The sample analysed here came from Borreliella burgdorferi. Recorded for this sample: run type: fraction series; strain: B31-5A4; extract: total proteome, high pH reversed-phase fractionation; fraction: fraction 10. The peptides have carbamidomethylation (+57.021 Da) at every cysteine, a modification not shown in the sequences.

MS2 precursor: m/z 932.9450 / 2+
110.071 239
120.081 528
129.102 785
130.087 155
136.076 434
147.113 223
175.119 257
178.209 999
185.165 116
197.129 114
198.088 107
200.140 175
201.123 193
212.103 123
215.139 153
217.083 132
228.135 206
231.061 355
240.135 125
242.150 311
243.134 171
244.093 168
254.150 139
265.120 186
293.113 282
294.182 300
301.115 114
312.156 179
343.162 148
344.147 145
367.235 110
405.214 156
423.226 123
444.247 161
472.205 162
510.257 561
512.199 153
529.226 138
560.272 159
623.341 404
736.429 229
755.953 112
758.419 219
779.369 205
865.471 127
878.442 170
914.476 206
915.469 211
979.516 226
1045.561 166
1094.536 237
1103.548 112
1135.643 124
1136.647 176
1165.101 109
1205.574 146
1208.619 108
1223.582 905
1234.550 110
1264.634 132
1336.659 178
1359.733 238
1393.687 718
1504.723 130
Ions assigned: y10 (1223.58); y1-H2O (129.10); y12 (1393.69); y4 (510.26); Imm-F (120.08); y5 (623.34); b2 (231.06); int. LQ (242.15); y2 (294.18); y9 (1094.54); y6 (736.43); y8 (979.52); y1 (147.11); int. LS (201.12); y11 (1336.66); int. IE (243.13); int. NE (244.09); b4 (472.21); y3-H2O (405.21); y1-NH3 (130.09); int. IE-CO (215.14); b5-NH3 (512.20); y10-H2O (1205.57); b3 (344.15); b5 (529.23); int. SE (217.08); y13-NH3 (1504.72); y7 (865.47); y3 (423.23)
Suggested sequence: N[+0.9840]DLQGIEDNEILSEFK, probability 99%
Mods: deamidation on N1; Monoisotopic mass: 1863.8738 Da; Explained intensity: 55%; Backbone bonds with an ion: 14 of 15; Neutral mass: 1863.875 Da; Order taken from the database: N1-D2